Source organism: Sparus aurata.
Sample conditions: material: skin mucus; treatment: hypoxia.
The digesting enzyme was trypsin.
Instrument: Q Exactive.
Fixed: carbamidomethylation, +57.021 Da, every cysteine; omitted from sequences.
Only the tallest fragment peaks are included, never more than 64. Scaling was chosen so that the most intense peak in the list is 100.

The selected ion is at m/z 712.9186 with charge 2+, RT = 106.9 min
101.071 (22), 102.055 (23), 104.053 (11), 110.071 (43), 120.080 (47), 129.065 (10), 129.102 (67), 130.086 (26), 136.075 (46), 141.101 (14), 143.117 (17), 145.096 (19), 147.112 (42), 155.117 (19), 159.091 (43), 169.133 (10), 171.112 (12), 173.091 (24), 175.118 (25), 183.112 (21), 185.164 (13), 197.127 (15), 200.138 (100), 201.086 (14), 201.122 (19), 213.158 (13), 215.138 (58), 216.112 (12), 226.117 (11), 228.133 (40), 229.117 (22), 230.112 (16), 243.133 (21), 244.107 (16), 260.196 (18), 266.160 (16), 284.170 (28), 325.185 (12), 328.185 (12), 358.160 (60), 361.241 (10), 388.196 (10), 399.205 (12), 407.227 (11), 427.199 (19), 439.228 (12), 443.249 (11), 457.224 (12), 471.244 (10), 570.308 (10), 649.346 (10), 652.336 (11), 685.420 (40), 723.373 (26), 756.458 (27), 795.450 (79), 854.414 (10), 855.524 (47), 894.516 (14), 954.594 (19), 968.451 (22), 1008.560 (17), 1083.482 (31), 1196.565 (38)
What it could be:
1. LEDLVVAPAGVTLK 0.99
Modified residues: none; Theoretical neutral mass: 1423.8286 Da; Error: -4.2 ppm; Intensity explained: 34%; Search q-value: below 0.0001; Organism: Sparus aurata; Observed mass: 1423.823 Da; Residues the ladder does not order: L1-E2, P8-V11
Assigned peaks: 147.112 [y1], 260.196 [y2], 361.241 [y3], 685.420 [y7], 756.458 [y8], 855.524 [y9], 954.594 [y10], 243.133 [b2], 358.160 [b3], 471.244 [b4], 570.308 [b5], 129.102 [y1-H2O], 130.086 [y1-NH3], 215.138 [a2], 443.249 [a4], 226.117 [internal PAG], 325.185 [internal PAGV], 328.185 [internal DLV], 457.224 [internal EDLV], 102.055 [Imm-E]
Probably co-isolated: NILDNMANVTYR (2+), giving 175.118 [y1], 228.133 [b2], 439.228 [y3], 652.336 [y5], 723.373 [y6], 854.414 [y7], 968.451 [y8], 1083.482 [y9], 1196.565 [y10]